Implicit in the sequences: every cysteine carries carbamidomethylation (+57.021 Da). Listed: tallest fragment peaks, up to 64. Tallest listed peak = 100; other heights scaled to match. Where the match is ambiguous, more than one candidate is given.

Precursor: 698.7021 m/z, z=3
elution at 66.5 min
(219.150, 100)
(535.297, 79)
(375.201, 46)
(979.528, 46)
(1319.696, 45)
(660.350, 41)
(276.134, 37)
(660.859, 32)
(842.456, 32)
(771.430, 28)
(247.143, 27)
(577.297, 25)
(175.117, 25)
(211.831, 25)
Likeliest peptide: VFQIDTAPAATHAHVGGFVR (good)
Modifications: none
Elemental formula: C95H144N28O26
Theoretical neutral mass: 2093.0807 Da
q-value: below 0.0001
Observed mass: 2093.084 Da
What each peak is: 175.117 -> y1; 219.150 -> a2; 247.143 -> b2; 276.134 -> internal-FQ; 375.201 -> b3; 535.297 -> y5; 660.350 -> y13 2+; 771.430 -> y7; 842.456 -> y8; 979.528 -> y9; 1319.696 -> y13

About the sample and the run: Sample organism: Microbacterium sp. The sample: strain: Viu2A. The proteins had been digested by trypsin. Spectra were acquired on Q Exactive HF.